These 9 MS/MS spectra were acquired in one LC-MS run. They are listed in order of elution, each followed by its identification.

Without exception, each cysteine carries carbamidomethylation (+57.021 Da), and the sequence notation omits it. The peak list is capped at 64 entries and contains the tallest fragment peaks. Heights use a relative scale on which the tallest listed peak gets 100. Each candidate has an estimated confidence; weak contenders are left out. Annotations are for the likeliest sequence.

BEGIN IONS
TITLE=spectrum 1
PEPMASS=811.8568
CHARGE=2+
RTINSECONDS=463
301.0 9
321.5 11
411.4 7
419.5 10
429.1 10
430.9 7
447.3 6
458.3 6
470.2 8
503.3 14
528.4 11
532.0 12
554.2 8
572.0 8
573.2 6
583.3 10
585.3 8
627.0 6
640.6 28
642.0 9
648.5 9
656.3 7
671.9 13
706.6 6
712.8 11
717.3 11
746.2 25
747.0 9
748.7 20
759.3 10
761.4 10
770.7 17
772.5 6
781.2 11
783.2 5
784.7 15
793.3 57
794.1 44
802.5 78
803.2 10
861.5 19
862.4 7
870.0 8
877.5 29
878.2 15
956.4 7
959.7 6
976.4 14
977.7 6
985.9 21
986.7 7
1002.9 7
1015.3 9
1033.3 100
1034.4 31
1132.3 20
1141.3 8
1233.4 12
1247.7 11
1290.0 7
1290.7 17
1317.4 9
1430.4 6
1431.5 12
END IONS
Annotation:
503.3 → y4
572.0 → b6-H2O
746.2 → y6
747.0 → y6 isotope
802.5 → prec-H2O^2
861.5 → y7
862.4 → y7 isotope
877.5 → b9
976.4 → y8
1033.3 → y9
1034.4 → y9 isotope
1132.3 → y10
1233.4 → y11
1290.7 → y12
1430.4 → b14-H2O
1431.5 → b14-NH3
Peptide: ATCGTVGDDNEEAKR (fairly confident, 90%)
PTMs: only the fixed ones
Theoretical neutral mass: 1621.7002 Da
Observed mass: 1621.699 Da

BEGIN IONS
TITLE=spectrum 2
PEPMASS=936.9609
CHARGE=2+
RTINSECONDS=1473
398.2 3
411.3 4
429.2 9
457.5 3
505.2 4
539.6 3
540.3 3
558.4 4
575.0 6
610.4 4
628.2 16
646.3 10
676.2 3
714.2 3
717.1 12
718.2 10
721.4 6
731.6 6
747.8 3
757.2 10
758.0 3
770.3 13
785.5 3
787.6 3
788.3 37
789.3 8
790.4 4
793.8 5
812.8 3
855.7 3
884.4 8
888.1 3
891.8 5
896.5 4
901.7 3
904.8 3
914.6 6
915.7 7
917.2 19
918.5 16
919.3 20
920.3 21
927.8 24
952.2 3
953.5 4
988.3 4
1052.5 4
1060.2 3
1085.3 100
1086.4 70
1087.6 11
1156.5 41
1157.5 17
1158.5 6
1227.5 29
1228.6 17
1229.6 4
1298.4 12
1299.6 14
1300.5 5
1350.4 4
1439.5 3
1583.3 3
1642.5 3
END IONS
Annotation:
429.2 → b4-H2O
505.2 → y4
575.0 → b5
628.2 → b6-H2O
646.3 → b6
717.1 → b7
721.4 → y6
757.2 → y15^2
770.3 → b8-H2O
788.3 → b8
789.3 → b8 isotope
917.2 → y8
927.8 → prec-H2O^2
988.3 → y9
1085.3 → y10
1086.4 → y10 isotope
1156.5 → y11
1157.5 → y11 isotope
1227.5 → y12
1228.6 → y12 isotope
1298.4 → y13
1350.4 → b14-H2O
1439.5 → b15
1642.5 → y16
Peptide: TEESKAAAPAPVSEAVCR (confident, 99%)
PTMs: only the fixed ones
Theoretical neutral mass: 1871.9047 Da
Observed mass: 1871.907 Da

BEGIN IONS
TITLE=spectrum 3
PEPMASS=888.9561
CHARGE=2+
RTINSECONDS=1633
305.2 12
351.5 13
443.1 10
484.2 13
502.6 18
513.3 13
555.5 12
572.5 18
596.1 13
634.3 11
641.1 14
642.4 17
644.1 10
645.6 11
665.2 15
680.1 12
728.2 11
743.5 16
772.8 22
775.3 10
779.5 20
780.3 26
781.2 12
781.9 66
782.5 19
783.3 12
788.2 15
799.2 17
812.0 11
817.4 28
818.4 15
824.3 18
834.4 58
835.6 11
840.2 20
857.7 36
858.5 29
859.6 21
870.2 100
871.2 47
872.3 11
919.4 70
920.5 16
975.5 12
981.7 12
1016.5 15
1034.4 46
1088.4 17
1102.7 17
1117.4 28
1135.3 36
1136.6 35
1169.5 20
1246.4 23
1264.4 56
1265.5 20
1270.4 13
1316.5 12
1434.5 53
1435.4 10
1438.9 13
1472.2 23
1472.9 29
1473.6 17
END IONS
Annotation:
305.2 → y3
443.1 → y5-H2O
513.3 → b5
642.4 → b6
775.3 → y8
781.9 → y16^2
840.2 → b8-H2O
858.5 → b8
859.6 → b8 isotope
919.4 → y10
920.5 → y10 isotope
1034.4 → y11
1117.4 → y12-H2O
1135.3 → y12
1246.4 → y13-H2O
1264.4 → y13
1265.5 → y13 isotope
1316.5 → b13
1434.5 → y15
1435.4 → y15 isotope
Peptide: VDKGIETDGSNLSGVSAK (confident, 99%)
PTMs: none
Theoretical neutral mass: 1775.8901 Da
Observed mass: 1775.898 Da

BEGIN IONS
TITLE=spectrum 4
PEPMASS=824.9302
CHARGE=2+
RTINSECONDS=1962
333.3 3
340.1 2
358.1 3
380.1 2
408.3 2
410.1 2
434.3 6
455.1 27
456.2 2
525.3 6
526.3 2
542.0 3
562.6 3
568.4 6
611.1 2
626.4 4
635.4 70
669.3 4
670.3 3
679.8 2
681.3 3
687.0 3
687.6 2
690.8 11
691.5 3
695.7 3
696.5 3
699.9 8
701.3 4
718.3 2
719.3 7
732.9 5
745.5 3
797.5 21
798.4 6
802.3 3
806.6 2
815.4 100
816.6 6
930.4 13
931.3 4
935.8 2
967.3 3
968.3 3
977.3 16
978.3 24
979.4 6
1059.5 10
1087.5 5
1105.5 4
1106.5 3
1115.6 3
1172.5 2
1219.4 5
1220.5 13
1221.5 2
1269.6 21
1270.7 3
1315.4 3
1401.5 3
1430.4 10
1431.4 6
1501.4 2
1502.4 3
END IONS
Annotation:
380.1 → b3
408.3 → y8^2
434.3 → y4
635.4 → y12^2
690.8 → y13-H2O^2
699.9 → y13^2
719.3 → b6
797.5 → y8-H2O
815.4 → y8
816.6 → y8 isotope
930.4 → y9
931.3 → b8
1059.5 → y10
1087.5 → b10
1269.6 → y12
1270.7 → y12 isotope
1401.5 → b13
Peptide: SYEPLEDPGVKSVTK (confident, 99%)
PTMs: none
Theoretical neutral mass: 1647.8356 Da
Observed mass: 1647.846 Da

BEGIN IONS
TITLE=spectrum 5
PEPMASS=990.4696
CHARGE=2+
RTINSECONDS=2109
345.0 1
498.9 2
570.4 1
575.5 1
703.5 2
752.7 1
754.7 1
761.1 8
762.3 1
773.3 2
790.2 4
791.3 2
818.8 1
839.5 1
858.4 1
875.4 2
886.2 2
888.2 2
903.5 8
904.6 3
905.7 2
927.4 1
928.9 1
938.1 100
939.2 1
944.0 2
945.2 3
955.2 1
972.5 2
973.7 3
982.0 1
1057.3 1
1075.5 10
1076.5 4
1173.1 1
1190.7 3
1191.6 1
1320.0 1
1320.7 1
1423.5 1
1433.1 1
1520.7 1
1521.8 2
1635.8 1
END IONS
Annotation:
761.1 → y14^2
773.3 → b7-NH3
790.2 → b7
791.3 → b7 isotope
875.4 → y16^2
903.5 → y8
904.6 → y8 isotope
945.2 → b9-NH3
1075.5 → y10
1076.5 → y10 isotope
1190.7 → y11
1191.6 → y11 isotope
Peptide: ACIDSNEDGDLSKSTVLR (fairly confident, 90%)
PTMs: only the fixed ones
Theoretical neutral mass: 1978.9266 Da
Observed mass: 1978.925 Da

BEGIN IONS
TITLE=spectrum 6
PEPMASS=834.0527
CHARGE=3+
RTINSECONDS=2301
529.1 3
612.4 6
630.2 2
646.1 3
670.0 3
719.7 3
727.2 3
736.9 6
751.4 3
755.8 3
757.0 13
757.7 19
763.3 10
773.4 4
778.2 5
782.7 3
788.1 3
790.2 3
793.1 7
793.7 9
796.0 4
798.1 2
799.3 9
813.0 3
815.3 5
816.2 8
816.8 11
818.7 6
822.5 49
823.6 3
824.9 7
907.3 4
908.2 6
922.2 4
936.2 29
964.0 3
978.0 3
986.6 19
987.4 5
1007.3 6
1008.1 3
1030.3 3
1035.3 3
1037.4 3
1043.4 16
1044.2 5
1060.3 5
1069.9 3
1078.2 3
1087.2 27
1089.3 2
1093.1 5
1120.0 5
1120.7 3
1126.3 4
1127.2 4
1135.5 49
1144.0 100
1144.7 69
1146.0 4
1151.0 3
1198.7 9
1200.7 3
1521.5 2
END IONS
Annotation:
529.1 → b5
763.3 → y20^3
936.2 → y16^2
986.6 → y17^2
1043.4 → y18^2
1087.2 → y19^2
1144.0 → y20^2
Peptide: NVNSNTGMQTTENYLTEKGNER (fairly confident, 90%)
PTMs: none
Theoretical neutral mass: 2499.1296 Da
Observed mass: 2499.136 Da

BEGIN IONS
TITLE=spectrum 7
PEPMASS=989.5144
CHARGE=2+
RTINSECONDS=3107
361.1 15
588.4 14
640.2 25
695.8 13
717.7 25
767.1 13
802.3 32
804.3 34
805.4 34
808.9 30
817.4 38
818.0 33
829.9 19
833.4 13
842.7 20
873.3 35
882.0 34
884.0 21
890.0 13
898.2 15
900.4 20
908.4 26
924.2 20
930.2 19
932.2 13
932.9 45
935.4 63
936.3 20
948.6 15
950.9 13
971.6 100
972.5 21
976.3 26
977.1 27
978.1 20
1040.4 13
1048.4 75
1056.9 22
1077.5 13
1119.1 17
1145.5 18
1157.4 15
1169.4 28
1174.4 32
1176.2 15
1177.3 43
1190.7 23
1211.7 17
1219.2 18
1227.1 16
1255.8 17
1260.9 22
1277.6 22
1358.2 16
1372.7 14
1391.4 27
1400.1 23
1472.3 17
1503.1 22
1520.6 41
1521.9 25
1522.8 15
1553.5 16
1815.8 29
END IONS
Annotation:
361.1 → y3
695.8 → b12^2
802.3 → b7
804.3 → y7
817.4 → y14^2
882.0 → y15^2
930.2 → b8
932.9 → y16^2
935.4 → y8
936.3 → y8 isotope
1048.4 → y9
1157.4 → b10-NH3
1174.4 → b10
1277.6 → y11
1520.6 → y13
Peptide: NTEIENTKLMSEVQTLK (confident, 99%)
PTMs: none
Theoretical neutral mass: 1977.0089 Da
Observed mass: 1977.014 Da

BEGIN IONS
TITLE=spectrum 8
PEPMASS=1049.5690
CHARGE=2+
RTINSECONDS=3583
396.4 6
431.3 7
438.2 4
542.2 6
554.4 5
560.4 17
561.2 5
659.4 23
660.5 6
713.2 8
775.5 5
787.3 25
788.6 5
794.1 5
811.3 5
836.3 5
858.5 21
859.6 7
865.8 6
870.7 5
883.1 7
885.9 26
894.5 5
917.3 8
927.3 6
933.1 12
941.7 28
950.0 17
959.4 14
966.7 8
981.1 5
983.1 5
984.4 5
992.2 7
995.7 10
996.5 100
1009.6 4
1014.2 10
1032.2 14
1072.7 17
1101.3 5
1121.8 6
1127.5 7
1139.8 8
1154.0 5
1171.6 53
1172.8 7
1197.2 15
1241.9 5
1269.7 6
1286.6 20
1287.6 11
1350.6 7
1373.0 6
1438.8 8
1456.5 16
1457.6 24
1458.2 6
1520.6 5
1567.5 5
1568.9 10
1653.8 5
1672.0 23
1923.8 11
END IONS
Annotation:
431.3 → y4
542.2 → y5-H2O
560.4 → y5
659.4 → y6
660.5 → y6 isotope
787.3 → y7
836.3 → y16^2
858.5 → y8
859.6 → y8 isotope
885.9 → y17^2
927.3 → b9
950.0 → y18^2
959.4 → y9
1014.2 → y19^2
1072.7 → y10
1139.8 → b11
1171.6 → y11
1269.7 → y12-NH3
1286.6 → y12
1287.6 → y12 isotope
1438.8 → y14-H2O
1456.5 → y14
1653.8 → y16-H2O
1672.0 → y16
1923.8 → b19
Peptide: AQQVSQGLDVLTAKVENAAR (confident, 99%)
PTMs: none
Theoretical neutral mass: 2097.1178 Da
Observed mass: 2097.123 Da

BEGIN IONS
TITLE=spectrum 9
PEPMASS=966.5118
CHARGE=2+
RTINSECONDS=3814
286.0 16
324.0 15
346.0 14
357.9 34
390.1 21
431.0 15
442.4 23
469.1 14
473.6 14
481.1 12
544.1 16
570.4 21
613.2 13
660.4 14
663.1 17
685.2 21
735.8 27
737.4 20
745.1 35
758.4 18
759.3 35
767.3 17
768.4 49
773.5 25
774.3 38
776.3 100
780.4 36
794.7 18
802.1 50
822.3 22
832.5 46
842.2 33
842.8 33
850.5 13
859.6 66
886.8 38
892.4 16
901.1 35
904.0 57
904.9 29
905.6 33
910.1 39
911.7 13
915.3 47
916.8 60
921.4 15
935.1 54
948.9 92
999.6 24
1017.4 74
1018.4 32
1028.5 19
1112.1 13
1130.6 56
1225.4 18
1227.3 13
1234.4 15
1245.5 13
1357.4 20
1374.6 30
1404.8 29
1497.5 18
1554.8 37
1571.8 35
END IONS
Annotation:
758.4 → y7-H2O
774.3 → a7
776.3 → y7
802.1 → b7
850.5 → b15^2
901.1 → b16^2
915.3 → b8
916.8 → y16^2
1017.4 → y9
1018.4 → y9 isotope
1028.5 → b9
1130.6 → y10
1245.5 → y11
1374.6 → y12
1571.8 → b14
Peptide: VSEEIEDIIKKGETQTL (fairly confident, 90%)
PTMs: none
Theoretical neutral mass: 1931.0099 Da
Observed mass: 1931.009 Da

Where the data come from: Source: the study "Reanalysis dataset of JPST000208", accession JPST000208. Species of origin: Homo sapiens. SILAC-labelled cell lysates (SW480 light, SW620 heavy) mixed, digested, separated by strong cation exchange fractionation followed by reversed-phase nanoLC-MS/MS with CID on an LTQ Orbitrap Velos. Recorded for this sample: material: cultured cells; health: colorectal cancer; mixed cell lines: SW480 (non-metastatic) and SW620 (metastatic). The digest was prepared with trypsin. Source instrument: LTQ Orbitrap Velos. Low-resolution MS/MS; allow 0.5 m/z on fragment masses.